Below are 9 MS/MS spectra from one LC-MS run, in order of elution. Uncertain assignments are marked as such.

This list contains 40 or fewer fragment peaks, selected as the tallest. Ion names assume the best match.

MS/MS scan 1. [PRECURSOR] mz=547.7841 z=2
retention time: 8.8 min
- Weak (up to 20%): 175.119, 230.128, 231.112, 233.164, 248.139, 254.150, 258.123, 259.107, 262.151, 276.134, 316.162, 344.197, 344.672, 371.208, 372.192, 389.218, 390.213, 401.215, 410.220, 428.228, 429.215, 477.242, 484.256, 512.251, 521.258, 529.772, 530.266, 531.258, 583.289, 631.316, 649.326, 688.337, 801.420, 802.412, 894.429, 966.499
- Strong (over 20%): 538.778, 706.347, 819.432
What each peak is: 175.119: y1, 262.151: y2, 390.213: y3, 477.242: y4, 649.326: y6, 706.347: y7, 819.432: y8, 410.220: y8^2+, 966.499: y9, 276.134: b2, 389.218: b3, 631.316: y6-18, 316.162: y6-18^2+, 344.672: y7-18^2+, 801.420: y8-18, 802.412: y8-17, 401.215: y8-18^2+, 258.123: b2-18, 259.107: b2-17, 371.208: b3-18, 372.192: b3-17, 428.228: b4-18, 429.215: b4-17, 530.266: b5-17, 688.337: b7-17, 248.139: a2, 538.778: parent-18^2+
ID: QFIGTASQSR
Confidence: confident
Could also be: none
Chemical formula: C46H75N15O16; Calculated monoisotopic mass: 1093.5516 Da; Mass error: +1.8 ppm; Explained intensity: 91%; Backbone bonds with an ion: 8 of 9; Observed mass: 1093.554 Da; Specificity: one end was not made by the enzyme

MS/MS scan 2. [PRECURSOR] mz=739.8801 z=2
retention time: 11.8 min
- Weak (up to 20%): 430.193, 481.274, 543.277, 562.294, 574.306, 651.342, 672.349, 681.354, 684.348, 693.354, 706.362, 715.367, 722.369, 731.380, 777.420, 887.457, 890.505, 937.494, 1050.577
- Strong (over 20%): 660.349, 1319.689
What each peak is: -
ID: no confident match
Observed mass: 1477.746 Da

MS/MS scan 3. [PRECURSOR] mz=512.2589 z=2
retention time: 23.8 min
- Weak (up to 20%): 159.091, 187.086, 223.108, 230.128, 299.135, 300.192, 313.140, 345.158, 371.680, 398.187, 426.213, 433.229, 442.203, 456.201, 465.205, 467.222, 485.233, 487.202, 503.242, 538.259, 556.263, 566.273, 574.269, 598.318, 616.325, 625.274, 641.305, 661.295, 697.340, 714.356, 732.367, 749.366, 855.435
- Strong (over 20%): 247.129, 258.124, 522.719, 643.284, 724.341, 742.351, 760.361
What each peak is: 247.129: y2, 433.229: y4, 258.124: b2, 230.128: a2, 300.192: internal SVL, 159.091: Imm-W
ID: AWTAGTSVLD with an M+3 precursor
Confidence: possible
Could also be: none
Observed mass: 1022.503 Da (M+3 peak)

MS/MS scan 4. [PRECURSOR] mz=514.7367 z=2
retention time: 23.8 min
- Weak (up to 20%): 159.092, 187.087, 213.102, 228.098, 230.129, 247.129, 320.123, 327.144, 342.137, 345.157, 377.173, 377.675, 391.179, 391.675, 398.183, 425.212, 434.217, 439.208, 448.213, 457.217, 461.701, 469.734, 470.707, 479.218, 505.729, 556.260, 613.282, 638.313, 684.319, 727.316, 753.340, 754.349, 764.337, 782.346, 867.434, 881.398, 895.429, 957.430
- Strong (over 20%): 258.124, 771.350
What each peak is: -
ID: none found
Observed mass: 1027.459 Da

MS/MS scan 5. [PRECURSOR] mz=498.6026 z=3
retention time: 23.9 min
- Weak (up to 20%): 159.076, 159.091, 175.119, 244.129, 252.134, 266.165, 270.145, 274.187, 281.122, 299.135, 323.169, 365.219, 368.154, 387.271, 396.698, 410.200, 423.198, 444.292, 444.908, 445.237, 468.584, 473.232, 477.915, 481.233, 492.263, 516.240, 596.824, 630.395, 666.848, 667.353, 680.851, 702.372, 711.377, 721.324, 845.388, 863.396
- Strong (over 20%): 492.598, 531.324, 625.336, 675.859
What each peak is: 175.119: y1, 274.187: y2, 387.271: y3, 444.292: y4, 531.324: y5, 266.165: y5^2+, 630.395: y6, 596.824: y11^2+, 625.336: y12^2+, 675.859: y13^2+, 711.377: y14^2+, 244.129: b3, 863.396: b9, 666.848: y13-18^2+, 702.372: y14-18^2+, 845.388: b9-18, 423.198: b9-18^2+, 492.263: parent-18^3+, 159.076: internal TG, 492.598: parent-18^3+ isotope, 667.353: y13-18^2+ isotope
ID: AATGSRFGDVSGIVR with an M+1 precursor
Confidence: confident
Could also be: none
Chemical formula: C63H105N21O21; Calculated monoisotopic mass: 1491.7794 Da; Explained intensity: 77%; Backbone bonds with an ion: 10 of 14; Protein's organism: Microcystis aeruginosa; Observed mass: 1492.786 Da (M+1 peak)

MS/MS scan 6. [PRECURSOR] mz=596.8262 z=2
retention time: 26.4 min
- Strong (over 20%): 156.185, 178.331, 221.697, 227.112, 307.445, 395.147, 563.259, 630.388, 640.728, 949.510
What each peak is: 630.388: y6, 949.510: y9, 563.259: b5, 227.112: b2-17
ID: SRFGDVSGIVR
Confidence: possible
Could also be: none
Observed mass: 1191.638 Da

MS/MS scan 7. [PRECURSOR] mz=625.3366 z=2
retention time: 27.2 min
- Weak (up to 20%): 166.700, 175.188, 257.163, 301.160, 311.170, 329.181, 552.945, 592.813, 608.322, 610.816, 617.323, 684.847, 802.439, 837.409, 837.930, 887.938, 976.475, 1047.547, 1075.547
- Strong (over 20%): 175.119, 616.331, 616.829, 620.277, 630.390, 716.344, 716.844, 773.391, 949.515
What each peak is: 175.119: y1, 630.390: y6, 802.439: y8, 949.515: y9, 301.160: b3, 620.277: b6, 976.475: b10, 1075.547: b11, 257.163: y2-17, 1047.547: a11, 616.331: parent-18^2+, 616.829: parent-18^2+ isotope
ID: GSRFGDVSGIVR
Confidence: probable
Could also be: none
Chemical formula: C53H88N18O17; Calculated monoisotopic mass: 1248.6575 Da; Mass error: +0.9 ppm; Explained intensity: 52%; Backbone bonds with an ion: 5 of 11; Protein's organism: Microcystis aeruginosa; Observed mass: 1248.659 Da; Specificity: one end was not made by the enzyme

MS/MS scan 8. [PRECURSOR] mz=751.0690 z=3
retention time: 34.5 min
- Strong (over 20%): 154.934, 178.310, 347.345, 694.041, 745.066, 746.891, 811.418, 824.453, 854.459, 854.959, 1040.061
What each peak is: 746.891: y15^2+, 854.459: y17^2+, 811.418: b9-18, 745.066: parent-17^3+, 854.959: y17^2+ isotope
ID: ATADAISKAATGSRFGDVSGIVR with an M+1 precursor
Confidence: possible
Could also be: none
Observed mass: 2250.185 Da (M+1 peak)

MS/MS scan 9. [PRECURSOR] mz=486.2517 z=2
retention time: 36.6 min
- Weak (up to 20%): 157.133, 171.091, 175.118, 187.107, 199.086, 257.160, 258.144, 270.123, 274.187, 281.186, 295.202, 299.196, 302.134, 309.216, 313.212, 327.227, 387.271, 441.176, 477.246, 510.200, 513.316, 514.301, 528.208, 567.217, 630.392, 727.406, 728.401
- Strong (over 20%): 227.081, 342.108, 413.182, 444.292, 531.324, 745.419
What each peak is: -
ID: not identified
Observed mass: 970.489 Da

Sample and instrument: The sample is from Microcystis aeruginosa PCC 7806SL. Structural and functional characterisation of a new tubular pilus (CT pilus) from the bloom-forming cyanobacterium Microcystis aeruginosa. The isolated pilus protein band was excised from an SDS-PAGE gel and digested with trypsin to confirm the pilin sequence by LC-MS/MS. Conditions of this sample: strain: PCC 7806SL; material: isolated CT pili, SDS-PAGE gel band; extract: in-gel trypsin digest. The protease here was trypsin. Acquired on Orbitrap Fusion Lumos with HCD.